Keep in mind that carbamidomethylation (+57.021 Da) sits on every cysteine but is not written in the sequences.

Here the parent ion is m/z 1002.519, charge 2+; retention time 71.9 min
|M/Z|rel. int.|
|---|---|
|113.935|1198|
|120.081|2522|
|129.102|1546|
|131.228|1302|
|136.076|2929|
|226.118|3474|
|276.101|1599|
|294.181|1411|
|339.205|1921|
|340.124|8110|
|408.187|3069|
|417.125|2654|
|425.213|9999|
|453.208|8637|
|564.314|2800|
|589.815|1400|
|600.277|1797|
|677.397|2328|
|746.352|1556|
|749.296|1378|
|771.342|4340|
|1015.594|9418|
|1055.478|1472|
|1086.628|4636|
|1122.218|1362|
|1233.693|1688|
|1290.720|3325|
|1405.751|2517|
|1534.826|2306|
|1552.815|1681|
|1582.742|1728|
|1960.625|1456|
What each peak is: 294.181 [y2 +FK]; 564.314 [y5 +AQA]; 677.397 [y6 +L]; 1015.594 [y9 +PQI]; 1086.628 [y10 +A]; 1233.693 [y11 +F]; 1290.720 [y12 +G]; 340.124 [b3 +(-17.03)-QNN]; 453.208 [b4 +I]; 600.277 [b5 +F]; 771.342 [b7 +NG]; 129.102 [y1-18]; 425.213 [a4]; 226.118 [PQ internal]; 120.081 [immonium F]
Best candidate: (-17.03)-QNNIFNGFAPQILAQAFK - firm, 99%
Formula: C94H138N24O25; Share of listed intensity explained: 68%; Cleavages seen: 10 of 17; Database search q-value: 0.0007; Neutral mass: 2003.023 Da; Residues the ladder does not order: Q1-N3, P10-I12, A14-A16, F17-K18

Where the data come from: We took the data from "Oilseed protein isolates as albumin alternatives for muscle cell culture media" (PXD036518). The proteins underwent trypsin digestion. The fragmentation method was HCD, and the measurements were made on Orbitrap Exploris 480.